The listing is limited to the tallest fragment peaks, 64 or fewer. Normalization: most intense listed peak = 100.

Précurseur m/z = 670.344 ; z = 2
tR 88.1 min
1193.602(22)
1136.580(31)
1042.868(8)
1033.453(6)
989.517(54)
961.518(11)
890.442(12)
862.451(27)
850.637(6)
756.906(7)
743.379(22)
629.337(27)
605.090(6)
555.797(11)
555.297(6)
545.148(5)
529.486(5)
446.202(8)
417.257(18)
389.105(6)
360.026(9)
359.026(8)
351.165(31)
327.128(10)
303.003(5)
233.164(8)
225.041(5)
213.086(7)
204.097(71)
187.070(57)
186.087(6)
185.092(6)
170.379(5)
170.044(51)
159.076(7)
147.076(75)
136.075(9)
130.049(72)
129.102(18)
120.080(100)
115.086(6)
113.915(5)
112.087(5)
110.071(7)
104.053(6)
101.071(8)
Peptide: LFRPDNFVFGQ
How sure: possible, 50%
Alternative assignments: IFRPDNFVFGQ (possible, 50%)
I/L variants: identical fragment masses.
Ion assignments for the first candidate: 101.071 (imm Q), 112.087 (imm R-NH3), 120.080 (imm F), 130.049 (y1-NH3), 147.076 (y1), 185.092 (internal PD-CO), 186.087 (y2-H2O), 187.070 (y2-NH3), 204.097 (y2), 213.086 (internal PD), 233.164 (a2), 327.128 (internal PDN), 351.165 (y3), 417.257 (b3), 629.337 (b5), 743.379 (b6), 862.451 (a7), 890.442 (b7), 961.518 (a8), 989.517 (b8), 1136.580 (b9), 1193.602 (b10)

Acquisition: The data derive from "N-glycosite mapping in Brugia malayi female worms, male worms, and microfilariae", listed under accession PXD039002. Organism of origin: Brugia malayi. Sample details: material: whole worms; time: adult female; treatment: PNGase F deglycosylation in 18O water; extract: total tryptic peptides (no enrichment). The proteins underwent trypsin digestion. Instrument used: Q Exactive. Fragmentation used: HCD.